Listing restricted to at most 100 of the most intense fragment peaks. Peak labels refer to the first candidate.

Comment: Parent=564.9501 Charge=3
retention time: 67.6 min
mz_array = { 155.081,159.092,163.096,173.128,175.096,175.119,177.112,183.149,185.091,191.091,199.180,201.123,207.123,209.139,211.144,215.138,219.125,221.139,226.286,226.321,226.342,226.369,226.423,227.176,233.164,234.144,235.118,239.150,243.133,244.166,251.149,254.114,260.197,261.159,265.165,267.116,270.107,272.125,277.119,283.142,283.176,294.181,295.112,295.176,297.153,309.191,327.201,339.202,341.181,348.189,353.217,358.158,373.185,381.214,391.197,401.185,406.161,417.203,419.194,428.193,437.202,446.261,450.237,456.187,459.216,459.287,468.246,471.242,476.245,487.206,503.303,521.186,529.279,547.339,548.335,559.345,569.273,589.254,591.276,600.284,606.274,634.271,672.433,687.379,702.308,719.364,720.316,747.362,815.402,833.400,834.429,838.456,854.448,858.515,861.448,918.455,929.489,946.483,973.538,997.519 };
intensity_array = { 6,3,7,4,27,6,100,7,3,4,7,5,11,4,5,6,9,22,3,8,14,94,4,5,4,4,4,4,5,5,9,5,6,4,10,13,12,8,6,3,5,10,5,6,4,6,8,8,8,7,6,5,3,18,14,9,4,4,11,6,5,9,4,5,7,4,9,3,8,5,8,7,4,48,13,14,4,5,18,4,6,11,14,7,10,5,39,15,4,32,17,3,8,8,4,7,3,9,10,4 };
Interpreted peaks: y6 = 720.32; y7 = 833.40; y5 = 591.28; b6 = 747.36; b5 = 634.27; y6-H2O = 702.31; y8 = 946.48; y4 = 476.25; y3 = 348.19; y4-NH3 = 459.22; b4 = 521.19; b2 = 277.12; a5 = 606.27; a6 = 719.36; b3 = 406.16; y2 = 234.14; y7++ = 417.20
Suggested sequence: FEEDLLLLEDQNSK - secure
Elemental formula: C74H117N17O28; Monoisotopic mass: 1691.8254 Da; Matched intensity: 19%; Cleavages seen: 11 of 13; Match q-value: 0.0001; Protein match: Myosin-14 (MYH14, Q7Z406); Position in protein: 1000-1013; Protein's organism: Homo sapiens; Order not fixed by the main ion series: F1-E2, S13-K14

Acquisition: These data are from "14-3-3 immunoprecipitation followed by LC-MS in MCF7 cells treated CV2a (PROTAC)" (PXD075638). The sample comes from Homo sapiens. Recorded for this sample: strain: MCF7; material: cells; extract: pan-14-3-3 immunoprecipitation. The digest was prepared with trypsin. Spectra were acquired by HCD fragmentation; the instrument was Orbitrap Exploris 480.